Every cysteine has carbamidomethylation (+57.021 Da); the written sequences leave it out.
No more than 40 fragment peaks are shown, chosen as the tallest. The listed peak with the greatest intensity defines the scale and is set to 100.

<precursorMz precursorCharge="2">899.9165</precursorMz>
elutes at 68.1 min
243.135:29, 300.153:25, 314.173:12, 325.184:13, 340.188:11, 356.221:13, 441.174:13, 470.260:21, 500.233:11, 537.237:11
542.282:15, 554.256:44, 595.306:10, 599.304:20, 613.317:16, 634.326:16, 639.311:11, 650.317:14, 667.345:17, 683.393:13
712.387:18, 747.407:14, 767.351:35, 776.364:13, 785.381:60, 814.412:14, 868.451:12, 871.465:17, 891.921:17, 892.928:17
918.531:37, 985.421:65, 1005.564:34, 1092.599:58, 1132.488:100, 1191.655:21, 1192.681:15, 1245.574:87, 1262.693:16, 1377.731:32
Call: DNPNLLFSMCGFEVR
Chance of being right: 90%
Calculated mass: 1797.8178 Da
Intensity explained: 45%
Bond coverage: 6 of 14
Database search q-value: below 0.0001
Precursor neutral mass: 1797.818 Da
Ions assigned: y(6) (767.351); y(8) (985.421); y(9) (1132.488); y(10) (1245.574); y(13)++ (785.381); b(4) (441.174); b(5) (554.256); b(6) (667.345); b(7) (814.412); b(5)-NH3 (537.237); b(6)-NH3 (650.317)

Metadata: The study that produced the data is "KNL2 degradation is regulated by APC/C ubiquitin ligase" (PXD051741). Species sampled: Arabidopsis thaliana. Experimental condition: extract: IgG bead affinity purification, in-gel tryptic digest. Proteins were digested with trypsin. Instrument used: maXis.